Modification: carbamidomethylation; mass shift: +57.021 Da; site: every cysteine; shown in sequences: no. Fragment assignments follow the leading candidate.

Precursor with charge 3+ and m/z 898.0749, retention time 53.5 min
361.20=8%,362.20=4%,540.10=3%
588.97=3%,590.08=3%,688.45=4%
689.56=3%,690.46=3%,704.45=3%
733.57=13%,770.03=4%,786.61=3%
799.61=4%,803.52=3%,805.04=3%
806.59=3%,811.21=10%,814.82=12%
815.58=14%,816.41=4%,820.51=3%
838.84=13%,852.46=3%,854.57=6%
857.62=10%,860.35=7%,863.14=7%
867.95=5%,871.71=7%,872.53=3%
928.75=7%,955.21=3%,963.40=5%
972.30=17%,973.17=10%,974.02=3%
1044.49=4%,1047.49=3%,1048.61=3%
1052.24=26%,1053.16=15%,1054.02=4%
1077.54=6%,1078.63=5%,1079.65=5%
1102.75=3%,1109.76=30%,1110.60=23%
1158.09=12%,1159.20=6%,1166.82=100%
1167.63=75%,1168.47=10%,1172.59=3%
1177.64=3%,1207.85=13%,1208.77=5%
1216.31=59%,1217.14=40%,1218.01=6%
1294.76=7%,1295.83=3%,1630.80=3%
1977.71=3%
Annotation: y7 (786.61), y8 +A (857.62), y10 +GY (1077.54), y11^2 +V (588.97), y14^2 +SSD (733.57), y15^2 +Y (814.82), y16^2 +I (871.71), y17^2 +N (928.75), y18^2 +S (972.30), y19^2 +C (1052.24), y20^2 +D (1109.76), y21^2 +N (1166.82), y22^2 +V (1216.31), y22^3 (811.21), y23^3 +F (860.35), b3 +NFV (361.20), b5 +ND (590.08), b19^2 (1079.65), y22-NH3^2 (1207.85), b9-NH3 (1047.49)
Suggested sequence: NFVNDCSNIYSSDVGYANHAGIFK
Confidence in the match: confident, 99%
PTMs: only the fixed ones
Molecular formula: C118H170N32O39S
Calculated mass: 2691.2024 Da
Precursor mass error: +0.2 ppm
Matched intensity: 50%
Cleavages seen: 15 of 23
Species: Trypanosoma cruzi
Precursor neutral mass: 2691.203 Da

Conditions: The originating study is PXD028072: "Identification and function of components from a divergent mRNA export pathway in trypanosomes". Source species: Trypanosoma cruzi Dm28c. Conditions of this sample: strain: Dm28c; genotype: wild type. Peptides were produced with trypsin as the protease. Spectra were acquired on LTQ Orbitrap XL ETD. Expect fragment mass errors of up to 0.5 m/z.